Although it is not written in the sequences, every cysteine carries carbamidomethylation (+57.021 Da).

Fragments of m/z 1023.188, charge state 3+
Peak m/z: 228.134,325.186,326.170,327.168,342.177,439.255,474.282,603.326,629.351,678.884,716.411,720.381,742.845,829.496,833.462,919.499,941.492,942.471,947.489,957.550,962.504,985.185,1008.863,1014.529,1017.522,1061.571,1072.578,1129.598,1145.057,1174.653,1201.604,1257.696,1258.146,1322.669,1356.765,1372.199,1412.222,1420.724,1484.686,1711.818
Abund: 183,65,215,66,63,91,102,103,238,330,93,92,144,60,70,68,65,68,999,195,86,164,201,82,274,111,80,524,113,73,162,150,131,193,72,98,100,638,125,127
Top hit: (carb)-ALPVEILNERDESSDVKGDQLIEWLR
Confidence: 0.85
Lower-ranked matches: none in contention
Molecular formula: C133H215N37O46 | Share of listed intensity explained: 81% | Protein: Uncharacterized protein (NEMVEDRAFT_v1g243529, A7S8B2) | Location: 85-110 | Organism: Nematostella vectensis
Matched peaks: 947.49 (y24^3), 1420.72 (y24^2), 1129.60 (y9), 678.88 (y11^2), 1017.52 (precursor-NH3^3), 629.35 (y10^2), 326.17 (int(PVE)), 957.55 (y7), 1322.67 (y22^2), 228.13 (b2), 985.19 (y25^3), 1201.60 (y20^2), 1257.70 (y10), 1258.15 (y21^2), 1711.82 (b15), 1145.06 (y19^2), 603.33 (y4), 474.28 (y3), 1412.22 (y24-NH3^2), 1372.20 (y23^2), 716.41 (y5), 439.26 (int(LPVE)), 1072.58 (y8), 1356.77 (y11), 325.19 (b3), 829.50 (y6)

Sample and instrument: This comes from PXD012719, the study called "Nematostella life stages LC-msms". Organism: Nematostella vectensis. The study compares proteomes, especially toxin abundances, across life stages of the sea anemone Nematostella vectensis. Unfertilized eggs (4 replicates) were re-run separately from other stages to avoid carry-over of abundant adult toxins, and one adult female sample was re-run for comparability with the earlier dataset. The peptides come from proteins digested with trypsin. The fragmentation method was HCD, and the measurements were made on Q Exactive.